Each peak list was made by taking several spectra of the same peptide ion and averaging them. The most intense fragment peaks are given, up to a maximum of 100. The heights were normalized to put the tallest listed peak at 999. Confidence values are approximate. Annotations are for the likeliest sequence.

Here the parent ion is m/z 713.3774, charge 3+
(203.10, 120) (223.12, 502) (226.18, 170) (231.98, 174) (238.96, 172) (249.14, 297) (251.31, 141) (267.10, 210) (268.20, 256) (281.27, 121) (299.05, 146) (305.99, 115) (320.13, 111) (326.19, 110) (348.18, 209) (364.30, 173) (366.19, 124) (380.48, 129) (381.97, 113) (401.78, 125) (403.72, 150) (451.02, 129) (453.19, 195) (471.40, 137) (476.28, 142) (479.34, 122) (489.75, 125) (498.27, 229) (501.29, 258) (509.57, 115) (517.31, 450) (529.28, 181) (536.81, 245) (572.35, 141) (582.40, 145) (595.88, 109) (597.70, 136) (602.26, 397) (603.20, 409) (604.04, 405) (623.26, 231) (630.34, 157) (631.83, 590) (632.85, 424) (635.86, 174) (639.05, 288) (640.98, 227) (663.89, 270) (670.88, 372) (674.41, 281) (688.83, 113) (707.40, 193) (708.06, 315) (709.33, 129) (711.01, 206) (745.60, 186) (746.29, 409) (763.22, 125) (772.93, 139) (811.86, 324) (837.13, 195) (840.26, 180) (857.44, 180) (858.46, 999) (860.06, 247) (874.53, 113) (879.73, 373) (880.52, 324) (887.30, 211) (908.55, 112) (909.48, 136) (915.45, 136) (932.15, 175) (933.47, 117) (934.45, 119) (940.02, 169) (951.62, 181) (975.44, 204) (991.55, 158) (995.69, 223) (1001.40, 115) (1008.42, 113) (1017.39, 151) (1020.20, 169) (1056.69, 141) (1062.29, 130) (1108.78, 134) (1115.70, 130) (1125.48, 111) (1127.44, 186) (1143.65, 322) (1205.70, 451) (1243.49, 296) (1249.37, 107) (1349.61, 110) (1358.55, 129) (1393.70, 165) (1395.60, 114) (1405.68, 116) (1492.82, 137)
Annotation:
y8: 858.46
b11-H2O(2+): 631.83
y11: 1205.70
y5: 517.31
y11(2+): 603.20
y16(2+): 879.73
y15(2+) or b14(2+): 811.86
b10: 1143.65
b2-H2O: 249.14
y9(2+): 498.27
b11(2+): 640.98
y9: 995.69
b2: 267.10
b12 or y13: 1393.70
b5: 630.34
b10(2+): 572.35
b8-H2O: 915.45
y10: 1108.78
b7(2+): 401.78
b8: 933.47
Match: EHIHIDGMPLHIIDTAGLR [very strong]
Bonds covered: 9 of 18 | Source protein: tRNA modification GTPase MnmE (mnmE, P25522) | Residues whose order the peaks leave open: E1-H2, H4-I5, D6-G7, I12-D14, T15-R19

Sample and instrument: Species sampled: Escherichia coli. Ion dissociation was performed by HCD. Fragment masses are of low resolution, good to about 0.5 m/z.